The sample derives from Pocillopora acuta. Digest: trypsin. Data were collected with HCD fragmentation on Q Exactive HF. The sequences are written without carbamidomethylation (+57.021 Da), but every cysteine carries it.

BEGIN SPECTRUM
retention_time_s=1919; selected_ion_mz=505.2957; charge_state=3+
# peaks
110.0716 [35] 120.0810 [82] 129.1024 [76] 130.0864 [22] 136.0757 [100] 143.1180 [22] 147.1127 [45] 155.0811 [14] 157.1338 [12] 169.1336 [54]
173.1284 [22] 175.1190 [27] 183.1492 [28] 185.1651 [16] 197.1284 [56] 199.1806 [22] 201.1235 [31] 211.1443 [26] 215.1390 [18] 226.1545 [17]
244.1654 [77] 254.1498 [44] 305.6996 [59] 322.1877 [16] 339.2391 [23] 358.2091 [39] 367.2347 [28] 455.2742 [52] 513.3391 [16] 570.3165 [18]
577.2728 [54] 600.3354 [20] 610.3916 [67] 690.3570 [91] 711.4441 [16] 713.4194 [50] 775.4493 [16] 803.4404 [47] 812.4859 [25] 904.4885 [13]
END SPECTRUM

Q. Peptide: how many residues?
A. Its length is 13 residues.

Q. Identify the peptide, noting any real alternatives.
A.
  QRYELLTPGVIPK (0.99)

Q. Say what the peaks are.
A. y1-H2O at 129.1024; y1-NH3 at 130.0864; imm(Y) at 136.0757; y1 at 147.1127; int. PG at 155.0811; int. IP-CO at 183.1492; int. LT-H2O at 197.1284; int. IP at 211.1443; int. LT at 215.1390; y2-H2O at 226.1545; y2 at 244.1654; int. PGV at 254.1498; y6^2 at 305.6996; y3-H2O at 339.2391; int. PGVI at 367.2347; y5 at 513.3391; b10-H2O^2 at 570.3165; b4 at 577.2728; y6 at 610.3916; b5 at 690.3570; y7 at 711.4441; a6 at 775.4493; b6 at 803.4404; b7 at 904.4885

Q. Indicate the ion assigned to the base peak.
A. It is imm(Y) at m/z 136.0757: the immonium ion of tyrosine.

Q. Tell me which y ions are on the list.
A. y1, y2, y5, y6 and y7.

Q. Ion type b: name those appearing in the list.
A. b4, b5, b6 and b7.

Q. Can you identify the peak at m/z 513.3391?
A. m/z 513.3391, ion y5, the last 5 residues (GVIPK), charge 1+.